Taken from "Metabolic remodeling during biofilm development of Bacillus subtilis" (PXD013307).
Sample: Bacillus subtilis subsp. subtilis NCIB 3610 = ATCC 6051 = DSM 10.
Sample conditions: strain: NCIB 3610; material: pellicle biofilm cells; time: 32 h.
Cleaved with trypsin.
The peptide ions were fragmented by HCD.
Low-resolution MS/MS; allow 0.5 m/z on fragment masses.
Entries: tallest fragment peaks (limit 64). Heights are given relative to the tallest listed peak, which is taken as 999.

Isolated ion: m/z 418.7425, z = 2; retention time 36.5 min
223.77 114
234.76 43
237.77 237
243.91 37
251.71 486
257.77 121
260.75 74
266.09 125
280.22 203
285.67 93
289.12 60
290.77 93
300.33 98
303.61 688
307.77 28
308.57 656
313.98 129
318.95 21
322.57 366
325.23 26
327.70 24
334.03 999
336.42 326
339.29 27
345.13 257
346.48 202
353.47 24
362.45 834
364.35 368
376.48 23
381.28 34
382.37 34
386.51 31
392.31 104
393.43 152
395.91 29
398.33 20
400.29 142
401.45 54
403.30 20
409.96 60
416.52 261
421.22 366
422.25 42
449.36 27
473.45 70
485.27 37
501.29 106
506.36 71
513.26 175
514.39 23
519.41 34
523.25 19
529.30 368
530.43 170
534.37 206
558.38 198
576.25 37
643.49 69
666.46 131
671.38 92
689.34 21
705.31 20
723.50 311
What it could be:
1) LGHLLHF - 99%
Mods: none; Theoretical neutral mass: 835.4705 Da; Precursor error: -0.0 ppm; Cleavages seen: 6 of 6; Organism: Bacillus subtilis; Order not fixed by the main ion series: none
Ion assignments: 416.52 y3, 529.30 y4, 666.46 y5, 334.03 y5++, 723.50 y6, 362.45 y6++, 421.22 b4, 534.37 b5, 671.38 b6, 336.42 b6++, 398.33 y3-H2O, 403.30 b4-H2O, 280.22 a3, 422.25 b4 M+1, 530.43 y4 M+1